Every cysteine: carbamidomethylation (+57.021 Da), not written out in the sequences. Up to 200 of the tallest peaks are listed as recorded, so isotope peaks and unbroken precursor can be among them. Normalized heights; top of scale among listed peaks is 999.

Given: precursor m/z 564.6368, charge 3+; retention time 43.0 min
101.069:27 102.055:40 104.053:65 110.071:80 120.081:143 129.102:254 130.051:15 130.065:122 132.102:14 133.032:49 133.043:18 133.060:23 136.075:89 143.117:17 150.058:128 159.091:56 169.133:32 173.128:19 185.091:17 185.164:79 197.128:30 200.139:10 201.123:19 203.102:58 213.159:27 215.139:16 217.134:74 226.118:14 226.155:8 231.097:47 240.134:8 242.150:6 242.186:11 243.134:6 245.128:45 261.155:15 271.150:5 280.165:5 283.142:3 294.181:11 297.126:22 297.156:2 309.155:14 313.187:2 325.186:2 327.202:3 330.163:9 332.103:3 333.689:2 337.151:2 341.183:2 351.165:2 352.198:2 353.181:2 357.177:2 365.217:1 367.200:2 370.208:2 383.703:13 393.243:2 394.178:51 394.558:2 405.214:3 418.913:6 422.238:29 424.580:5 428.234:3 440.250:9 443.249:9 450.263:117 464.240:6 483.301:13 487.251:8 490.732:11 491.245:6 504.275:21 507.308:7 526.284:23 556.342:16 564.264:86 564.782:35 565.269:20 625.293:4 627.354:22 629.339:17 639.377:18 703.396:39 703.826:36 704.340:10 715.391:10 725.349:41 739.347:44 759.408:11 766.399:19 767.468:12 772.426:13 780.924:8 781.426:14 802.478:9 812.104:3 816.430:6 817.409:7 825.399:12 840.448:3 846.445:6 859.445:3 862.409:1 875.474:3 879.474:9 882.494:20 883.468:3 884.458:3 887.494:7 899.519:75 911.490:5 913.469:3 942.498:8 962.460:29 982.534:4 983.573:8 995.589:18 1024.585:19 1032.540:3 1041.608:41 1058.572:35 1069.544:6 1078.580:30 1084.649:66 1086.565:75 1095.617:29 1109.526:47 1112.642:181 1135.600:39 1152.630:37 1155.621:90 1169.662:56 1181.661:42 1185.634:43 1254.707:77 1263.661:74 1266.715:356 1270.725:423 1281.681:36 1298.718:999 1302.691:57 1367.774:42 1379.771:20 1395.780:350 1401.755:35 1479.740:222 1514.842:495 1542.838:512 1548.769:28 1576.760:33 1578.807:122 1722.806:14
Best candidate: IVGGRPARPHAWPFM
Reliability: 99%
Modifications: none
Chemical formula: C79H118N24O16S
Share of listed intensity explained: 57%
Bonds covered: 9 of 14
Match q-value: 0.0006
Order not shown by the fragments: P6-H10
What each peak is:
  104.05 M immonium
  110.07 H immonium
  120.08 F immonium
  150.06 y1+
  159.09 W immonium
  185.16 a2+
  213.16 b2+
  217.13 PF-CO internal
  242.19 a3+
  245.13 PF internal
  271.15 GGR internal
  297.13 y2+
  327.20 b4+
  394.18 y3+
  483.30 b5+
  846.45 precursor++
  1024.59 b10-NH3+
  1041.61 b10+
  1084.65 a11+
  1095.62 b11-NH3+
  1112.64 b11+
  1270.73 a12+
  1298.72 b12+
  1367.77 a13+
  1395.78 b13+
  1479.74 y13+
  1514.84 a14+
  1542.84 b14+
  1578.81 y14+
Likely also present: MREIVHIQAGQCGNQIGAKF (4+, m/z 565.04): y2+ 294.18, y3+ 365.22, y4+ 422.24, b5+ 629.34, b6+ 766.40, b9+ 1078.58, b10+ 1135.60, b11+ 1263.66, b15+ 1722.81

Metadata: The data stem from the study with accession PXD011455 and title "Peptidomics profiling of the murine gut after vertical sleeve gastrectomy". Organism(s): Mus musculus. Conditions of this sample: extract: 80% acetonitrile supernatant, HLB solid phase extraction, reduced and alkylated peptides. No protease was used to prepare these peptides. MS instrument: Q Exactive.